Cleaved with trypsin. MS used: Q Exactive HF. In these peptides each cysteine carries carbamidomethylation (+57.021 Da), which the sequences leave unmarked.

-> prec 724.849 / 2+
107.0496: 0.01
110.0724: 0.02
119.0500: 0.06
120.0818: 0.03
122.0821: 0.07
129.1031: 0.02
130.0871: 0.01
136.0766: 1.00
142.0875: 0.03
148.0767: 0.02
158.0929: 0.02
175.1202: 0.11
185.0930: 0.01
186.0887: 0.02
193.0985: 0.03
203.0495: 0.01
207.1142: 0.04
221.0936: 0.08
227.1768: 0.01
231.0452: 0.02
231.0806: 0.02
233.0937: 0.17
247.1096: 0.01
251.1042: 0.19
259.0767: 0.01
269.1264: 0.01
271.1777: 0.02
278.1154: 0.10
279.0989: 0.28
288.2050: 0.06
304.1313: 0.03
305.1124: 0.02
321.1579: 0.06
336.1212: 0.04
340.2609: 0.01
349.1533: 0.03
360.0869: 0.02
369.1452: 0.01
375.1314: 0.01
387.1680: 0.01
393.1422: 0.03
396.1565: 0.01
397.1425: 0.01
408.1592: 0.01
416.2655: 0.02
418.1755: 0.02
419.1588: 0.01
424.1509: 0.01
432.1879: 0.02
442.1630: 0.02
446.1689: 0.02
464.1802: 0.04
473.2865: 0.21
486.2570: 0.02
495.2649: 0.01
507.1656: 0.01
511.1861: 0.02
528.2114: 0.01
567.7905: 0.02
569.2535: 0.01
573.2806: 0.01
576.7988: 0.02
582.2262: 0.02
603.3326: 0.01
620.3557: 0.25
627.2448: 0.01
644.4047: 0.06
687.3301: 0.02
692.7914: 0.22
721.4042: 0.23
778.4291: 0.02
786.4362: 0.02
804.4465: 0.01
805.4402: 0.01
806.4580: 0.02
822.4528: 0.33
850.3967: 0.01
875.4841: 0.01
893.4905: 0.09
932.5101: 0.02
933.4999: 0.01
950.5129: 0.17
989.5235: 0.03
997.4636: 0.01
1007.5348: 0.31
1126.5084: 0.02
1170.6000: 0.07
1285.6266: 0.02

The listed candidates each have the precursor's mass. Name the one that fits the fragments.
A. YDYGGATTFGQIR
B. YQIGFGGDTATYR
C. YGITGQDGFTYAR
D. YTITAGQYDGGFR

Candidate A.

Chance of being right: 99%
Peak assignments: 120.0818 imm. F, 136.0766 imm. Y, 158.0929 y_1-17, 175.1202 y_1, 186.0887 internal-GQ, 193.0985 internal-YG-28, 221.0936 internal-YG, 251.1042 a_2, 271.1777 y_2-17, 278.1154 internal-YGG, 279.0989 b_2, 288.2050 y_2, 336.1212 internal-DYG, 349.1533 internal-YGGA, 393.1422 internal-DYGG, 416.2655 y_3, 424.1509 b_3-18, 442.1630 b_3, 473.2865 y_4, 495.2649 y_10-18^2, 576.7988 y_11-18^2, 603.3326 y_5-17, 620.3557 y_5, 627.2448 b_6, 721.4042 y_6, 804.4465 y_7-18, 822.4528 y_7, 875.4841 y_8-18, 893.4905 y_8, 932.5101 y_9-18, 950.5129 y_9, 989.5235 y_10-18, 1007.5348 y_10, 1170.6000 y_11, 1285.6266 y_12